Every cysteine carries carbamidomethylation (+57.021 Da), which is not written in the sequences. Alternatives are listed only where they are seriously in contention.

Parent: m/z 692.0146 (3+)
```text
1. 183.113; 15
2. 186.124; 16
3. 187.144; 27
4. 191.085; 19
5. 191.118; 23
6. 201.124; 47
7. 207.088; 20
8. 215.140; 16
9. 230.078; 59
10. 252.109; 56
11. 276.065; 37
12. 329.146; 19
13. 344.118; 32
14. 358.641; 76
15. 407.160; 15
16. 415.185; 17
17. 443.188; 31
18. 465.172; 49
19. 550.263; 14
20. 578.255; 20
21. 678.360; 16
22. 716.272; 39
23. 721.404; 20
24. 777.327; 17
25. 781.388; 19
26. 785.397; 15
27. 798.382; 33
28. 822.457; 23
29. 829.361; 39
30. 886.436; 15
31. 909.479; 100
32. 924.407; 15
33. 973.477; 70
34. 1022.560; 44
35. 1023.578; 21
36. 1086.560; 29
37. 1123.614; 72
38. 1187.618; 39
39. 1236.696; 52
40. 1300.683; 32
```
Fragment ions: 183.113: b2-H2O | 201.124: b2 | 785.397: y6 | 886.436: y7 | 909.479: y8-CH4SO | 973.477: y8 | 1022.560: y9-CH4SO | 1086.560: y9 | 1123.614: y10-CH4SO | 1187.618: y10 | 1236.696: y11-CH4SO | 1300.683: y11
Putative IDs:
1. LSMNDNVLTISTTM(ox)AYRK (strong)
Modifications: oxidation on M14 | Monoisotopic mass: 2073.0235 Da | Precursor mass error: -0.7 ppm | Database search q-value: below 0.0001 | From protein: Large ribosomal subunit protein eL22 (LMXM_36_3270, E9ATA6) | Position in protein: 70-87 | Measured neutral mass: 2073.022 Da | Order not fixed by the main ion series: L1-S2, M3-V7, T13-K18

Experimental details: The sample was obtained from Leishmania mexicana MHOM/GT/2001/U1103. Experimental condition: strain: MHOM/GT/2001/U1103 Cas9 T7; material: flagellar skeletons (axonemes) of promastigotes; genotype: parental (Cas9 T7); extract: detergent- and salt-insoluble flagellar skeleton fraction. Cleaved with trypsin. How were the spectra acquired? On Q Exactive, using HCD.